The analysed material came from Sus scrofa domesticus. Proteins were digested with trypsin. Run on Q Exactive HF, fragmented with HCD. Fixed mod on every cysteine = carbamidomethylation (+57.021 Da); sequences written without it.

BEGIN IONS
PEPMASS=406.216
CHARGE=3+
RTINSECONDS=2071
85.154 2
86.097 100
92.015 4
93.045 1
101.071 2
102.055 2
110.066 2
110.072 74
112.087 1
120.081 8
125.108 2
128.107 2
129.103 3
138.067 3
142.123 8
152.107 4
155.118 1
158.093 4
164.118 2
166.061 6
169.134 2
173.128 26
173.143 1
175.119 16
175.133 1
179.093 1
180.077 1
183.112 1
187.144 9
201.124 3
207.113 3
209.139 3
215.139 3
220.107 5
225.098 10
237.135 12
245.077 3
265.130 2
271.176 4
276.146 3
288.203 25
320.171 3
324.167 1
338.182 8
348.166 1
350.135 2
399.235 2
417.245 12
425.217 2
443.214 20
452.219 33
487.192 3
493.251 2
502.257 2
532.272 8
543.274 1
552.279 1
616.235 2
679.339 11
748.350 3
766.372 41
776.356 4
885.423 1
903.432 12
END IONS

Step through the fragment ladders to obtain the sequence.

The neutral mass of the precursor (m/z 406.216, 3+) is 1215.626 Da.

y series, C-terminal residue first, counted from water plus a proton (19.018):
y1 175.119: +156.101 = R
y2 288.203: +113.084 = L/I
y3 417.245: +129.042 = E
y4 532.272: +115.027 = D
y5 679.339: +147.067 = F
y6 766.372: +87.033 = S
y7 903.432: +137.060 = H
Step from the last y ion to MH+: 313.20 = a gap of unknown composition

The steps fix [gap 313.20]HSFDELR, where a mass stands for residues that they leave open. I and L are not distinguished.

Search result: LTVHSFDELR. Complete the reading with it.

The gap of 313.20 is LTV, calculated 313.200.
Peptide mass: 1215.625 Da (calculated).

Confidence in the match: near certain
Peak assignments: {"175.12": "y1", "288.20": "y2", "417.25": "y3", "532.27": "y4", "679.34": "y5", "766.37": "y6", "903.43": "y7", "452.22": "y7^2+", "552.28": "y9^2+", "215.14": "b2", "158.09": "y1-NH3", "271.18": "y2-NH3", "399.24": "y3-H2O", "885.42": "y7-H2O", "443.21": "y7-H2O^2+", "543.27": "y9-H2O^2+", "187.14": "a2", "173.13": "int. TV-CO", "183.11": "int. TV-H2O", "201.12": "int. TV", "209.14": "int. VH-CO", "225.10": "int. HS", "237.14": "int. VH", "245.08": "int. DE", "320.17": "int. TVH-H2O", "324.17": "int. VHS", "338.18": "int. TVH", "350.14": "int. SFD", "425.22": "int. TVHS", "487.19": "int. HSFD", "86.10": "imm. L/I", "102.06": "imm. E", "110.07": "imm. H", "112.09": "imm. R-NH3", "120.08": "imm. F"}